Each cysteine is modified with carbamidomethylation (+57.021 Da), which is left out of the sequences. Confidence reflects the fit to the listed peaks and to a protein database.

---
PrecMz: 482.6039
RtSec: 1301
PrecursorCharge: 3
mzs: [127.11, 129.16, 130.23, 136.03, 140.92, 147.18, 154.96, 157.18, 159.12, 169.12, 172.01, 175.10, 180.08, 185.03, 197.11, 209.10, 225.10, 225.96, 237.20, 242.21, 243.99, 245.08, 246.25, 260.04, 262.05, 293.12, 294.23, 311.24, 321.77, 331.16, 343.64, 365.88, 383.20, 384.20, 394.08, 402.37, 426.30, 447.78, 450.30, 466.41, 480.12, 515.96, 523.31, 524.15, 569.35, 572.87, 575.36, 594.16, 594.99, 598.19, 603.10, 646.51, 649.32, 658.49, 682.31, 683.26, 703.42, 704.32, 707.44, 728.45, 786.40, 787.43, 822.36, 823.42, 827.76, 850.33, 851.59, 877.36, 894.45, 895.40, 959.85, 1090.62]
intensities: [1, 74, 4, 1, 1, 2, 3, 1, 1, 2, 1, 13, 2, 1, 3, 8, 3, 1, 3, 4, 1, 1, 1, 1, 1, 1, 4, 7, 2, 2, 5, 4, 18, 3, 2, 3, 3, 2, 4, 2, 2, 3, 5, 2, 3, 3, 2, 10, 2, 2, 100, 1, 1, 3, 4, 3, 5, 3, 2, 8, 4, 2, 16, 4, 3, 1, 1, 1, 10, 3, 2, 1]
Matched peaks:
ion	m/z
y1	175.10
y3	383.20
y5	569.35
y6	682.31
y8	894.45
y8(2+)	447.78
y11(2+)	603.10
b2	242.21
b2-NH3	225.10
b10-H2O(2+)	523.31
a3	311.24
y11-H2O(2+) or y11-NH3(2+)	594.16
y3 isotope	384.20
y8 isotope	895.40
Likeliest peptide: LKPGRPDLADHAR (confidence 0.99)
Chemical formula: C62H104N22O18
Calculated mass: 1444.7899 Da
Precursor mass error: -0.0 ppm
Explained intensity: 45%
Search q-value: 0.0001
Protein match: Metallo-beta-lactamase superfamily protein (MSMEG_6071, A0R555)
Species: Mycolicibacterium smegmatis
Precursor neutral mass: 1444.790 Da
Residues whose order the peaks leave open: L1-K2, P3-R5, P6-D7, A9-D10, H11-A12

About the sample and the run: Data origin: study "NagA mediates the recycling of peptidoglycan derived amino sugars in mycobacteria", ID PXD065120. The sample was sourced from Mycolicibacterium smegmatis. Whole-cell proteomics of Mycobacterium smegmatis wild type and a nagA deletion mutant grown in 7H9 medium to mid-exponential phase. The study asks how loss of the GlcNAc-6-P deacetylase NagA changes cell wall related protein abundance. Digest: trypsin. Instrument: Orbitrap Fusion. The fragment scans are low resolution (about ±0.5 m/z).